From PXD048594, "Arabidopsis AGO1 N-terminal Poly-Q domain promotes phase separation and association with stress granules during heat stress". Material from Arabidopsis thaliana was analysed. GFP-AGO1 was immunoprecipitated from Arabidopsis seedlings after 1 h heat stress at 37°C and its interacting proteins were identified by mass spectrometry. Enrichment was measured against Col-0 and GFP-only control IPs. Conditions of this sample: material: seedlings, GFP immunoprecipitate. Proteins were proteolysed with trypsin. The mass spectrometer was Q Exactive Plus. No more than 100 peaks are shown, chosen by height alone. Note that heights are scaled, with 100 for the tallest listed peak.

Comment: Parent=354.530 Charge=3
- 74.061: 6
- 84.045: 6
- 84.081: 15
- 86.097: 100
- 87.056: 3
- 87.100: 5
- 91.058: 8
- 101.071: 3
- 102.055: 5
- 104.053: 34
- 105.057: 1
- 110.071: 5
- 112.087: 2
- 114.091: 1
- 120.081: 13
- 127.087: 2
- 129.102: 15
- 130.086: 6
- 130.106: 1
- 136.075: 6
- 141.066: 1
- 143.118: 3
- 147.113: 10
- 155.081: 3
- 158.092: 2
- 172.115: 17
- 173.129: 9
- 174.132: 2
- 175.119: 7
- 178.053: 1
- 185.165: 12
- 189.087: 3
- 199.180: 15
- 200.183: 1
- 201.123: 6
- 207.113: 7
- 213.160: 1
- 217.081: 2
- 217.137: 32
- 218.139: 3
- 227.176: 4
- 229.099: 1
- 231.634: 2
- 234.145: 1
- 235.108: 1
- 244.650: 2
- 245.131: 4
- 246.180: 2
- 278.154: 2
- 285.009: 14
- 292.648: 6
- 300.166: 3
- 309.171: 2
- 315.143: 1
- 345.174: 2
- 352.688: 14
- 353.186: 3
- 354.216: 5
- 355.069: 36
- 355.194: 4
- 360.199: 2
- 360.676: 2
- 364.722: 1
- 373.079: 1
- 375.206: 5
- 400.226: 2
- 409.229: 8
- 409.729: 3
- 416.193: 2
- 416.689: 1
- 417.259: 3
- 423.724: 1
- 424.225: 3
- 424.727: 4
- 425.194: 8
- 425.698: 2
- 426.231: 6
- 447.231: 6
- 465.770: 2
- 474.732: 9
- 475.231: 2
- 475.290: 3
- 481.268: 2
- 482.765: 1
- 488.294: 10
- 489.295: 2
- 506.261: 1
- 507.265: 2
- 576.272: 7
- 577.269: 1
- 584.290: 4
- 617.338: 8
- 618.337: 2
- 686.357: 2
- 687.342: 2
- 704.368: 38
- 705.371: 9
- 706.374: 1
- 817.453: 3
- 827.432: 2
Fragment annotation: y1 +K = 147.113, y1 2+ = 74.061, y3 +NR = 417.259, y4 +A = 488.294, y4 2+ = 244.650, y5 +E = 617.338, y5 2+ = 309.171, y6 +S = 704.368, y6 2+ = 352.688, y7 +I = 817.453, y7 2+ = 409.229, y8 2+ +I = 465.770, b2 +MI = 245.131, y1-H2O = 129.102, y1-NH3 = 130.086, y3-NH3 = 400.226, y5-H2O 2+ = 300.166, y6-H2O = 686.357, y6-NH3 = 687.342, a2 = 217.137, internal-IS-CO = 173.129, internal-SE-CO = 189.087, internal-II-CO = 199.180, internal-IS = 201.123, internal-SE = 217.081, internal-II = 227.176, immonium E-H2O = 84.045, immonium K-NH3 = 84.081, immonium L/I = 86.097, immonium N = 87.056, immonium E = 102.055, immonium M = 104.053, immonium R-NH3 = 112.087, immonium L/I iso1 = 87.100, immonium M iso1 = 105.057, y1-H2O iso1 = 130.106, internal-IS-CO iso1 = 174.132, internal-II-CO iso1 = 200.183, a2 iso1 = 218.139, y6 2+ iso1 = 353.186, y7 2+ iso1 = 409.729, y4 iso1 = 489.295, y5 iso1 = 618.337, y6 iso1 = 705.371, y6 iso2 = 706.374
Plausible peptides: {"MIISEANRK": "confident"}
PTMs: none
Matched intensity: 62%
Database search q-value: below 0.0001
Neutral mass: 1060.568 Da
Order not shown by the fragments: N7-R8